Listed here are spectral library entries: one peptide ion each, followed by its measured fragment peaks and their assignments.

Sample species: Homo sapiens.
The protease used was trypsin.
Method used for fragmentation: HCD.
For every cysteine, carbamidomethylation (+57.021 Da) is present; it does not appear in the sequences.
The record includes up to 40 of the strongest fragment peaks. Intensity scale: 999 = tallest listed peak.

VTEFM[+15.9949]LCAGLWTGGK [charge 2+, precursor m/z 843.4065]
(110.072 330)
(120.081 609) "Imm-F"
(129.103 393) "y1-H2O"
(136.076 999)
(137.116 255)
(155.127 304)
(159.091 274) "Imm-W"
(173.128 530) "a2"
(183.113 454) "b2-H2O"
(185.128 238)
(185.165 265)
(199.182 306)
(201.123 607) "b2"
(214.086 274)
(227.103 243)
(227.175 260)
(249.158 517)
(261.156 462) "y3"
(277.155 461)
(295.111 293) "FM[+15.9949] internal"
(312.156 563) "b3-H2O"
(362.203 787) "y4"
(406.139 239)
(478.279 512)
(548.283 575) "y5"
(594.337 237)
(661.355 261)
(718.391 440) "y7"
(719.381 300)
(786.909 421)
(789.427 611) "y8"
(811.414 299)
(949.456 834) "y9"
(1062.555 882)
(1063.544 392)
(1075.556 262)
(1094.517 240)
(1209.578 352) "y11"
(1264.620 252)
(1406.674 271)
Match confidence: 0.99